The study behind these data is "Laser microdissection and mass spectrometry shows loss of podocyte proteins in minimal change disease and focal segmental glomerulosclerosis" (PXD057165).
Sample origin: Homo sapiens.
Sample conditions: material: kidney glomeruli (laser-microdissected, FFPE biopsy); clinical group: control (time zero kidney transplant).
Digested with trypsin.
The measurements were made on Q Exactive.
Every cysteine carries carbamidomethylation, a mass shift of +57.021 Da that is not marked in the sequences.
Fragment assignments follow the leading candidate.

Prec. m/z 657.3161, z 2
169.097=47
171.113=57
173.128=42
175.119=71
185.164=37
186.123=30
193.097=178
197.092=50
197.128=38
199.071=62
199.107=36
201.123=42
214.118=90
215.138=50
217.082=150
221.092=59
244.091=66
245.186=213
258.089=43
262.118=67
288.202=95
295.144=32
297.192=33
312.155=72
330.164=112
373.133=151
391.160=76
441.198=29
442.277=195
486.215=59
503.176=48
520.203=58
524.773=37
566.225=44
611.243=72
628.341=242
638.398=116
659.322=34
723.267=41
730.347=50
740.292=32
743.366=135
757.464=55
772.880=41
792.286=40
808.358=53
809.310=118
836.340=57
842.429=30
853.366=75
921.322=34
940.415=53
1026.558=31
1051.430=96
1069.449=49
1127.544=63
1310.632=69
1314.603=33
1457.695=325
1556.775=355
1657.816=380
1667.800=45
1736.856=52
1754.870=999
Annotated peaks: 245.186 -> y(2) +IL; 221.092 -> b(2) +GY; 611.243 -> b(5) +FNE; 740.292 -> b(6) +E; 853.366 -> b(7) +L; 940.415 -> b(8) +S; 1069.449 -> b(9) +E; 723.267 -> b(6)-NH3; 836.340 -> b(7)-NH3; 1051.430 -> b(9)-H2O; 193.097 -> a(2)
Possible sequences:
  GYFNEELSEIL - 85%
Modifications: none
Elemental formula: C60H88N12O21
Error: -0.8 ppm
Share of listed intensity explained: 15%
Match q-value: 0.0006
From protein: Desmoplakin (DSP, P15924)
Location: 2395-2405
Precursor neutral mass: 1312.618 Da